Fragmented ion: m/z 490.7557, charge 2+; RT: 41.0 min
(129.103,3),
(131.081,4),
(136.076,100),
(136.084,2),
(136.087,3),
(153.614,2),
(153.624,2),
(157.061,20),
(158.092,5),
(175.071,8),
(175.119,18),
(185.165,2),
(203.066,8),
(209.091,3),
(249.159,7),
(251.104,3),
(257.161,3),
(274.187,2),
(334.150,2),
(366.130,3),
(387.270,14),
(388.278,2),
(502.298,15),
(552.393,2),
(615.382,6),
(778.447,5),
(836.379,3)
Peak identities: 175.119 is y1, 274.187 is y2, 387.270 is y3, 502.298 is y4, 615.382 is y5, 778.447 is y6, 203.066 is b2, 366.130 is b3, 158.092 is y1-NH3, 257.161 is y2-NH3, 175.071 is a2, 136.076 is imm(Y)
Proposed peptide: SDYIDLVR [confident, 99%]
Mass error: -0.6 ppm | Matched intensity: 76% | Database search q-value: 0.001 | Measured neutral mass: 979.497 Da | Order not fixed by the main ion series: S1-D2

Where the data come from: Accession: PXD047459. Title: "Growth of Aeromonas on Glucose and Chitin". Organisms in this study: Aeromonas bestiarum and Aeromonas rivuli. Sample details: strain: DSM 13956; material: culture supernatant (secretome); medium: M9 minimal medium with amorphous chitin 0.5 g/L. Protein cleavage by trypsin. Precursors were fragmented using HCD; instrument: Q Exactive HF.